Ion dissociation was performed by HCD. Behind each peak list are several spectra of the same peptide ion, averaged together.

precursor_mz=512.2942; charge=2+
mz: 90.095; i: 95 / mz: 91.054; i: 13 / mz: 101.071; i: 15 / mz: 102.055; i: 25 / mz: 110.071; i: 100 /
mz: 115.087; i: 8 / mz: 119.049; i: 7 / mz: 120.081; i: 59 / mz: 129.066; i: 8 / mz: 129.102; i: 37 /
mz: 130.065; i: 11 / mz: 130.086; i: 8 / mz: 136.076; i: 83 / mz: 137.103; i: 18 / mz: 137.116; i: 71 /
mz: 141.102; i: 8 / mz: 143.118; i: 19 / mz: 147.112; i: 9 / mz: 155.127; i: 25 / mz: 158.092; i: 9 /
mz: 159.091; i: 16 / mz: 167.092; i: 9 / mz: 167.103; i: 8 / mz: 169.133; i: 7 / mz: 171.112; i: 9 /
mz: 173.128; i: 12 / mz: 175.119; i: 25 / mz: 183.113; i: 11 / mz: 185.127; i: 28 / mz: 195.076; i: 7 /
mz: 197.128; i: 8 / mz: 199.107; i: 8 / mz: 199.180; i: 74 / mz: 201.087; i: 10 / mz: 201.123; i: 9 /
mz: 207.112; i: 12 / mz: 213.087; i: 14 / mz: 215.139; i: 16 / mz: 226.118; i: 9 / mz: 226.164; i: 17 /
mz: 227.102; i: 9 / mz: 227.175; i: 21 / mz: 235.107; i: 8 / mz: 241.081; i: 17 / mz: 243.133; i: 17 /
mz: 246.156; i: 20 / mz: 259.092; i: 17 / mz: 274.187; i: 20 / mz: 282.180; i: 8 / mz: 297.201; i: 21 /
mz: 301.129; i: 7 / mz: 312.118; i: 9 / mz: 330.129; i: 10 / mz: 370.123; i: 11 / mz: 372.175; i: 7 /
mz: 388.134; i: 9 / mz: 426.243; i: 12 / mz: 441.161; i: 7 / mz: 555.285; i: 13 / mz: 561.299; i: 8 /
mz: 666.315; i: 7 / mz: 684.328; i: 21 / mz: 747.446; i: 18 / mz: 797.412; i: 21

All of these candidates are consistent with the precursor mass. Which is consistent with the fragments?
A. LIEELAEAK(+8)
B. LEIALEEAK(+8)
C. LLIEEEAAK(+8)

Answer C: LLIEEEAAK(+8). How many b and y ions match? 5 for A, 3 for B and 8 for C.

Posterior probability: 99%
Peaks accounted for: 102.055 (imm(E)), 137.116 (y1-H2O), 155.127 (y1), 199.180 (a2), 226.164 (y2), 227.175 (b2), 297.201 (y3), 426.243 (y4), 555.285 (y5), 666.315 (y6-H2O), 684.328 (y6), 797.412 (y7)